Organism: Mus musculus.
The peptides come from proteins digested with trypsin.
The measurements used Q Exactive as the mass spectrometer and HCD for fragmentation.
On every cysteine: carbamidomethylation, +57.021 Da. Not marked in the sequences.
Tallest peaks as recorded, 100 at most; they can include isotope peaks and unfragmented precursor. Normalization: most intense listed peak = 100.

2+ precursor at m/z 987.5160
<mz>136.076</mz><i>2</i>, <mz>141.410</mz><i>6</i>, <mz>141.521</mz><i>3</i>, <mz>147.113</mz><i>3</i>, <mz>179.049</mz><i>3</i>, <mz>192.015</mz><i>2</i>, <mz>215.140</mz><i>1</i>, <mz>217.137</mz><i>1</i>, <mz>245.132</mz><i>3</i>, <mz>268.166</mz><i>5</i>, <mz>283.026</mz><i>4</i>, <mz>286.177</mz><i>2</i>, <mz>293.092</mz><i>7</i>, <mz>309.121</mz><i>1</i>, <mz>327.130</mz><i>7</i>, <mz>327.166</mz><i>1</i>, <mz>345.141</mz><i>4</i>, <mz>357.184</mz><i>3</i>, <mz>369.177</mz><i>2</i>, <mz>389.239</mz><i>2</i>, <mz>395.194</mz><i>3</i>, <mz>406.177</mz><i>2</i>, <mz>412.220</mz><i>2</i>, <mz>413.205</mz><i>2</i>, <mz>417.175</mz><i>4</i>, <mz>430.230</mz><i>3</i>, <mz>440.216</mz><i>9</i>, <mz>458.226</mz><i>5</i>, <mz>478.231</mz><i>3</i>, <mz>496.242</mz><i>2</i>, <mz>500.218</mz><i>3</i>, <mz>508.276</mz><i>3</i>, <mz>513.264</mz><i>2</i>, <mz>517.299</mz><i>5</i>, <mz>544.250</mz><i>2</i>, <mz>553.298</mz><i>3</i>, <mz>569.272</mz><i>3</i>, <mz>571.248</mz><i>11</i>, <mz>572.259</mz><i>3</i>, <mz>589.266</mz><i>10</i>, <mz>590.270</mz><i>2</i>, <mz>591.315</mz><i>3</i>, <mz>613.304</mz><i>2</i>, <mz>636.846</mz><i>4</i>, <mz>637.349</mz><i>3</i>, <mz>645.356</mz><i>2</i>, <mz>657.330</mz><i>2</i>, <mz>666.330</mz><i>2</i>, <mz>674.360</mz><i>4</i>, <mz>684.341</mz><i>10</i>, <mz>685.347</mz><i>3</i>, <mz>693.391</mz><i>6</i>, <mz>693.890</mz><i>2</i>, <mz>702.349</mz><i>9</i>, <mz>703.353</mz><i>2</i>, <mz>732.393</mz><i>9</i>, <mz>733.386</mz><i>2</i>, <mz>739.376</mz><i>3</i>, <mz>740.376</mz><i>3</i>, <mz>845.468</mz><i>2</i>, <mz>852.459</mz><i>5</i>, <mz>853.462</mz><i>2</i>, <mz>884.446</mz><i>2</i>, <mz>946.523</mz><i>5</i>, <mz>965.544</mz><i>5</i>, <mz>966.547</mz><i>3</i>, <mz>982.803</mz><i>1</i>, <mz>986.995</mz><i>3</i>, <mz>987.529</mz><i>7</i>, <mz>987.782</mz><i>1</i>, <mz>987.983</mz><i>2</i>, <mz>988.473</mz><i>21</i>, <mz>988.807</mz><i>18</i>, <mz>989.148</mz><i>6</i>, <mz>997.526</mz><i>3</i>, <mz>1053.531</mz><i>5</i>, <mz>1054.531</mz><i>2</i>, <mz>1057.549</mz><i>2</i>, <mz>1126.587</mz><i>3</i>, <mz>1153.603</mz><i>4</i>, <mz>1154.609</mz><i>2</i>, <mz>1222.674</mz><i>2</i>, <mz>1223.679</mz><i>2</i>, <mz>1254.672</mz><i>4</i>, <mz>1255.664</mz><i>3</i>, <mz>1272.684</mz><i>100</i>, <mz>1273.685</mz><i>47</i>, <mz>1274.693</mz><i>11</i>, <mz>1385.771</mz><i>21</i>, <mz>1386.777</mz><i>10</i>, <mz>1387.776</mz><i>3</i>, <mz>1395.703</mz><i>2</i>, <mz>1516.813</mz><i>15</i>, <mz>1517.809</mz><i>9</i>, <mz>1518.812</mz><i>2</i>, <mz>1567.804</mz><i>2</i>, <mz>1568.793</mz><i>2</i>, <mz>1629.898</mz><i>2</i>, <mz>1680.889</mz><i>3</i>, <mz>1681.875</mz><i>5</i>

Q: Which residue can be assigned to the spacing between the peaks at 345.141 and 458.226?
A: The gap equals 113.085 and corresponds to leucine or isoleucine (L/I), which has a residue mass of 113.084.

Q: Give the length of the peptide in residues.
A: Its length is 19 residues.

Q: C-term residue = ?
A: It is lysine (K).

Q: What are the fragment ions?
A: 147.11: y1, 389.24: y3, 517.30: y5, 645.36: y6, 732.39: y7, 845.47: y8, 946.52: y9, 1272.68: y12, 636.85: y12²⁺, 1385.77: y13, 693.39: y13²⁺, 1516.81: y14, 1629.90: y15, 345.14: b4, 458.23: b5, 589.27: b6, 702.35: b7, 1057.55: y10-NH3, 1254.67: y12-H2O, 327.13: b4-H2O, 440.22: b5-H2O, 571.25: b6-H2O, 684.34: b7-H2O, 430.23: a5, 674.36: a7, 215.14: internal TL, 217.14: internal LM-CO, 245.13: internal LM, 268.17: internal ATL-H2O, 286.18: internal ATL, 327.17: internal PTQ, 590.27: b6 13C, 637.35: y12²⁺ 13C, 685.35: b7-H2O 13C, 693.89: y13²⁺ 13C, 703.35: b7 13C, 1273.69: y12 13C, 1274.69: y12 13C2, 1386.78: y13 13C, 1387.78: y13 13C2, 1517.81: y14 13C, 1518.81: y14 13C2

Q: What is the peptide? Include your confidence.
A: GDATLMLPTQTISQGAIEK
Probability correct: 0.99

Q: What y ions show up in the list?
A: y1, y3, y5, y6, y7, y8, y9, y12, y13, y14 and y15.

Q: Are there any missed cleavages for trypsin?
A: No site was missed.